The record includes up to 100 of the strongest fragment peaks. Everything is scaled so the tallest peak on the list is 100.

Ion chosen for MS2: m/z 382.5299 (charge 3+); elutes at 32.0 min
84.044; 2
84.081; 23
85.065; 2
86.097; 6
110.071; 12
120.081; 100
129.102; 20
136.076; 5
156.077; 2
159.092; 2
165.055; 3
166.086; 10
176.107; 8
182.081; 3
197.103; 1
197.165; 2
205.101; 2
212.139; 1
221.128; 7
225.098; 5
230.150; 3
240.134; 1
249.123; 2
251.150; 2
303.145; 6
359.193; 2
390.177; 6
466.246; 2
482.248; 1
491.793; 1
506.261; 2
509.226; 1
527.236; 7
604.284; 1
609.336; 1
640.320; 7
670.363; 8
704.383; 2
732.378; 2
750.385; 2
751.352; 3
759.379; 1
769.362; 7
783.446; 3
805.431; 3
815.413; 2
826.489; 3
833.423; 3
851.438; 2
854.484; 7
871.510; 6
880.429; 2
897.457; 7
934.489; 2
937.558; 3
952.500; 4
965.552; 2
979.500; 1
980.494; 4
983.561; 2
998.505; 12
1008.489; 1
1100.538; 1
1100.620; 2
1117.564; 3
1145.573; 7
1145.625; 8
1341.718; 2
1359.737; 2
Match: FTKELHSHF
Estimated confidence: firm, 99%
Modifications: none; Matched intensity: 66%; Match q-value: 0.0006; Source protein: Tafazzin (TAFAZZIN, Q16635); Protein positions: 104-112
What each peak is: F immonium = 120.081; K-NH3 immonium = 84.081; H immonium = 110.071; y8 = 998.505; y1 = 166.086; y6 = 769.362; y7 = 897.457; prec = 1145.573; a2 = 221.128; y4 = 527.236; y5 = 640.320; L/I immonium = 86.097; y3 = 390.177; y2 = 303.145; HS internal = 225.098; b8 = 980.494; a8 = 952.500; TK internal = 230.150; y6-H2O = 751.352; b4 = 506.261; E-H2O immonium = 84.044; b2 = 249.123; TKE internal = 359.193; y7-NH3 = 880.429; LH internal = 251.150; y4-H2O = 509.226; TK-H2O internal = 212.139; HS-CO internal = 197.103

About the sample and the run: Species in the dataset: Homo sapiens and Human immunodeficiency virus 1. Sample conditions: strain: CD4.221-C*12:02; material: B lymphoblastoid cells; treatment: HIV-1 NL4-3 PolV472A infection; genotype: virus Pol V472A mutant; time: 3 days post infection; extract: HLA class I peptides (W6/32 immunoprecipitation); fraction: odd fraction pool. Peptides analyzed as is, no protease digest. Source instrument: Q Exactive HF.